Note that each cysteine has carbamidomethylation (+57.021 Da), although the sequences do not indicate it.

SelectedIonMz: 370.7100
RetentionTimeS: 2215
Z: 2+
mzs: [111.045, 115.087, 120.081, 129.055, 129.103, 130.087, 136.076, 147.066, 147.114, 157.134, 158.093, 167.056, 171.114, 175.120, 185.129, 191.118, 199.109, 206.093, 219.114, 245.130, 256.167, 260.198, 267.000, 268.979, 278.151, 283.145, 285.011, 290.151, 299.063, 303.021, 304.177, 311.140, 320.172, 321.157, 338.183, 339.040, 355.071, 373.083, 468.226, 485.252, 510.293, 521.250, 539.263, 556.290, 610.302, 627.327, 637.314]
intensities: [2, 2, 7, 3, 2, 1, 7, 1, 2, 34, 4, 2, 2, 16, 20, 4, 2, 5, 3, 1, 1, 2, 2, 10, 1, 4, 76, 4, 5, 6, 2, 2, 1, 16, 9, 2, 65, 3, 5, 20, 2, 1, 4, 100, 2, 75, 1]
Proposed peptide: LAAFYR
Estimated probability: 0.80
Close rivals: IAAFYR 0.20
I/L variants: identical fragment masses.
Precursor neutral mass: 739.405 Da
Peak identities (first sequence): y1 (175.120); y2 (338.183); y3 (485.252); y4 (556.290); y5 (627.327); b2 (185.129); b3 (256.167); y1-NH3 (158.093); y2-H2O (320.172); y2-NH3 (321.157); y3-NH3 (468.226); y4-NH3 (539.263); y5-NH3 (610.302); a2 (157.134); int. AF-CO (191.118); int. AF (219.114); int. FY-CO (283.145); int. AAF (290.151); int. FY (311.140); Imm-F (120.081); Imm-Y (136.076)

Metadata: Sample from Homo sapiens. Protease used: trypsin. The method of fragmentation was HCD.